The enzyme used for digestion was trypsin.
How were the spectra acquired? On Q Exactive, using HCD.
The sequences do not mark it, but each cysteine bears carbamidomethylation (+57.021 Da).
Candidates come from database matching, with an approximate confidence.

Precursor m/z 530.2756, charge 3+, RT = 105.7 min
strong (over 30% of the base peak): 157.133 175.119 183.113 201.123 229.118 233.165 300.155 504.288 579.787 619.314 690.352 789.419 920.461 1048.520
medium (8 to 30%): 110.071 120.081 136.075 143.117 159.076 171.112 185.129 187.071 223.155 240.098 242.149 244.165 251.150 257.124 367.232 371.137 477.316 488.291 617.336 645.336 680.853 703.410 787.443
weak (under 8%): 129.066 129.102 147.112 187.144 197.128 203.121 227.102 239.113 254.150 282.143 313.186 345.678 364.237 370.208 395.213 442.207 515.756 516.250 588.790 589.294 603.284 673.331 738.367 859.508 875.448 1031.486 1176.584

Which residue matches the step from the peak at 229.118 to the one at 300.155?
Gap of 71.037 observed, consistent with residue mass 71.037 for alanine (A).

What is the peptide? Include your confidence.
LDALQQMVADSNKR (99%)

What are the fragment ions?
143.117 internal-VA-CO, 157.133 internal-AL-CO, 159.076 internal-DA-CO, 171.112 internal-VA, 175.119 y1, 185.129 internal-AL, 187.071 internal-DA, 201.123 a2, 229.118 b2, 242.149 internal-LQ, 257.124 internal-QQ, 282.143 b3-H2O, 300.155 b3, 313.186 internal-ALQ, 345.678 y6²⁺, 370.208 internal-LQQ, 395.213 y7²⁺, 504.288 y4, 515.756 y9-H2O²⁺, 516.250 y9-NH3²⁺, 579.787 y10-H2O²⁺, 588.790 y10²⁺, 589.294 y10²⁺ isotope, 619.314 y5, 645.336 y11²⁺, 673.331 y6-NH3, 680.853 y12²⁺, 690.352 y6, 738.367 y13²⁺, 789.419 y7, 920.461 y8, 1031.486 y9-NH3, 1048.520 y9, 1176.584 y10

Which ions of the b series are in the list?
b2 and b3.